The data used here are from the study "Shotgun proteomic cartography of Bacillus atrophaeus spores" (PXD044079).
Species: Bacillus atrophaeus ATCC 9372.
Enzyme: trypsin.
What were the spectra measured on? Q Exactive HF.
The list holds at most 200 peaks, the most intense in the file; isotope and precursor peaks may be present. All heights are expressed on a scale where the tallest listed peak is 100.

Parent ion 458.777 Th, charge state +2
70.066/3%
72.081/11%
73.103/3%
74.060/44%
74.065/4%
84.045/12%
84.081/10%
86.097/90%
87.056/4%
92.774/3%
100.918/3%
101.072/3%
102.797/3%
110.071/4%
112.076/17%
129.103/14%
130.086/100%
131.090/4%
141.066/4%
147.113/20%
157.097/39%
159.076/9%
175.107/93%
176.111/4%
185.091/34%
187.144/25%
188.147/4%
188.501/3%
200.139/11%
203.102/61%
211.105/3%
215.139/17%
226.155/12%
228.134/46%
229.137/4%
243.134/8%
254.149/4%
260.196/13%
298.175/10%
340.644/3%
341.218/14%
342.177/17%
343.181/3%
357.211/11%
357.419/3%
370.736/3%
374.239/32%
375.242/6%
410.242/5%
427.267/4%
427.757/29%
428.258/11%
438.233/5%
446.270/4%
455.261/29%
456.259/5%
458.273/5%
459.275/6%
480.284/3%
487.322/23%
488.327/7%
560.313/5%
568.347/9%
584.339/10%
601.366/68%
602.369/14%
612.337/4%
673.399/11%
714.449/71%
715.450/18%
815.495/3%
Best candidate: TTLNINIK
Chance of being right: 99%
Protein: Oligopeptide ABC transporter (Binding lipoprotein) (BATR1942_03350, A0ABM5LUU7)
Residues: 40-47
Organism: Bacillus atrophaeus
Order taken from the database: none
Fragment ions: y1 = 147.113; y2 = 260.196; y3 = 374.239; y4 = 487.322; y5 = 601.366; y6 = 714.449; y7 = 815.495; b2 = 203.102; y1-H2O = 129.103; y1-NH3 = 130.086; y3-NH3 = 357.211; y5-NH3 = 584.339; b2-H2O = 185.091; b3-H2O = 298.175; a1 = 74.060; a2 = 175.107; internal TL-CO = 187.144; internal LN-CO = 200.139; internal TL = 215.139; internal LN = 228.134; internal LNI = 341.218; internal NIN = 342.177; internal LNIN = 455.261; immonium K-NH3 = 84.081; immonium L/I = 86.097; immonium N = 87.056; y1-NH3 iso1 = 131.090; a2 iso1 = 176.111; internal TL-CO iso1 = 188.147; internal LN iso1 = 229.137; internal NIN iso1 = 343.181; y3 iso1 = 375.242; y4 iso1 = 488.327; y5 iso1 = 602.369; y6 iso1 = 715.450